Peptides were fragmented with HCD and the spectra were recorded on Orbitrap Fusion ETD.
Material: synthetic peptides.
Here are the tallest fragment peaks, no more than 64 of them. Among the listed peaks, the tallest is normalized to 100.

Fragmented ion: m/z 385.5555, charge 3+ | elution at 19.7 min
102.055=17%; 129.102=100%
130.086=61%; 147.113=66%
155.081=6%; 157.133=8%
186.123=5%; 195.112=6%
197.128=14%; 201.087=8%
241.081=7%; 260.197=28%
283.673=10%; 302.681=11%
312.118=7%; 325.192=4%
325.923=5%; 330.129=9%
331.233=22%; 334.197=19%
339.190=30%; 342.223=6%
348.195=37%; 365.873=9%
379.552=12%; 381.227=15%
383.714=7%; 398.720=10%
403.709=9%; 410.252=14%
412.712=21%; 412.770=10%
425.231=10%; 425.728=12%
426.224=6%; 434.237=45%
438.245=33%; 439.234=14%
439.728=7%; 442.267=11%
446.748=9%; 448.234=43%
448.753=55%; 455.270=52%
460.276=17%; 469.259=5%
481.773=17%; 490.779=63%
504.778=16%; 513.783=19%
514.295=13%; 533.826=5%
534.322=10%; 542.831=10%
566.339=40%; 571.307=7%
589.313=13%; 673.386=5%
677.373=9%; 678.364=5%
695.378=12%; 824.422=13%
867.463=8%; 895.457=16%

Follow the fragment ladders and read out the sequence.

The precursor m/z of 385.5555 at charge 3+ translates to a neutral mass of 1153.645 Da.

y-ion series, C-terminus onward, starting at 19.018 (water plus a proton):
y1 147.113: +128.095 = K
y2 260.197: +113.084 = L/I
y3 331.233: +71.036 = A
y4 460.276: +129.043 = E
y5 589.313: +129.037 = E
Last y ion to whole peptide (MH+): 565.34 = a gap that this step does not resolve

b-ion series, N-terminus onward, starting at 1.007 (a proton):
b(n) 381.227: +380.220 = a gap that this step does not resolve
b(n) 438.245: +57.018 = G
b(n) 566.339: +128.094 = K
b(n) 695.378: +129.039 = E
b(n) 824.422: +129.044 = E
b(n) 895.457: +71.035 = A
Taking water and the last b ion from MH+ leaves 241.18 = perhaps K + L/I (order unknown)

Combined: (380.220 Da)GKEEALK. These steps give only the mass of each gap. L = Leu or Ile.

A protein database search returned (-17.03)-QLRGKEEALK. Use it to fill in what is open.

380.220 = (-17.03)-QLR (calculated 380.217)
Total: 1153.646 Da calculated, 1153.645 Da from the precursor.

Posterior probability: 0.99
Peak labels:
129.102	y1-H2O
147.113	y1
130.086	y1-NH3
448.234	b8++
566.339	b5
348.195	b6++
438.245	b4
339.190	b6-H2O++
260.197	y2
331.233	y3
412.712	b7++
102.055	immonium E
460.276	y4
504.778	b9++
895.457	b8
381.227	b3
410.252	a4
439.234	b8-H2O++
197.128	a2
824.422	b7
589.313	y5
379.552	p-H2O+++
695.378	b6
442.267	y4-H2O
283.673	b5++
677.373	b6-H2O
403.709	b7-H2O++
330.129	int. EEA
867.463	a8
201.087	int. EA
312.118	int. EEA-H2O
571.307	y5-H2O
439.728	b8-H2O++ M+1
342.223	int. RGK
186.123	int. GK
678.364	b6-NH3